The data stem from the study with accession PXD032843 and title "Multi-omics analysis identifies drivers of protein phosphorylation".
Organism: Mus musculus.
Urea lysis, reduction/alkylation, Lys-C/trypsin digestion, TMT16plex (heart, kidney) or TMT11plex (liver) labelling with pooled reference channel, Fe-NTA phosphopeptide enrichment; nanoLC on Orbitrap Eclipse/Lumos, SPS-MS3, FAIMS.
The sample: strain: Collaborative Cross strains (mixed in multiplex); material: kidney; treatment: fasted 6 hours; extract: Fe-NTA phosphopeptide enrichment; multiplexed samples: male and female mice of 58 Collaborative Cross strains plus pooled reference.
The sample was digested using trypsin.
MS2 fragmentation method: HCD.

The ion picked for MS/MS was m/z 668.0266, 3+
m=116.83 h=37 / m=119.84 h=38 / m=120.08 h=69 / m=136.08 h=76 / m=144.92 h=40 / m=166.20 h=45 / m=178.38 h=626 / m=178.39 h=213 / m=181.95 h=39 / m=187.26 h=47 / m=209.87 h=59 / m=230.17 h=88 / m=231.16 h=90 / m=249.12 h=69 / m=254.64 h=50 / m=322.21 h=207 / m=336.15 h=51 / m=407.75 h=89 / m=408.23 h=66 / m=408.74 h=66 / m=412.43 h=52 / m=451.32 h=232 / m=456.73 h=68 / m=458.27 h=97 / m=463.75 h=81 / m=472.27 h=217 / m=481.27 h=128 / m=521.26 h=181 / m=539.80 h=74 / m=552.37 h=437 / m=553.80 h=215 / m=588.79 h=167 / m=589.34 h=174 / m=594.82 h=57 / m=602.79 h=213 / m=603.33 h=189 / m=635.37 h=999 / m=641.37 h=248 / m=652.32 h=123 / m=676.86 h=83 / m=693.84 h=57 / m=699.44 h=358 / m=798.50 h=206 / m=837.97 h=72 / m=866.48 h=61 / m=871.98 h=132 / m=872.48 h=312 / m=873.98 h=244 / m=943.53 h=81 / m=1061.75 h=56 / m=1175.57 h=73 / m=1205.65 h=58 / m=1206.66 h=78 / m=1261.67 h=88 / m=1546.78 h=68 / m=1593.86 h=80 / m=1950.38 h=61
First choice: (tmtpro)-RLS(ph)GNEYVFTK(tmtpro)
Conf.: high
Modified residues: a TMTpro tag on the N-terminus, phosphorylation on S3 and a TMTpro tag on K11
Elemental formula: C75[13C]14H143N18[15N]4O27P
Theoretical neutral mass: 2001.0582 Da
Matched intensity: 54%
Bonds covered: 8 of 10
Species: Mus musculus
Measured neutral mass: 2001.058 Da
Annotated peaks: 451.32 y1 | 552.37 y2 | 699.44 y3 | 798.50 y4 | 1261.67 y8 | 231.16 b1 2+ | 456.73 b5 2+ | 521.26 b6 2+ | 602.79 b7 2+ | 652.32 b8 2+ | 322.21 b3-H3PO4 2+ | 407.75 b5-H3PO4 2+ | 943.53 b6-H3PO4 | 472.27 b6-H3PO4 2+ | 553.80 b7-H3PO4 2+ | 1205.65 b8-H3PO4 | 603.33 b8-H3PO4 2+ | 676.86 b9-H3PO4 2+ | 635.37 precursor-H3PO4 3+ | 249.12 internal FT | 120.08 F immonium | 136.08 Y immonium | 1206.66 b8-H3PO4 isotope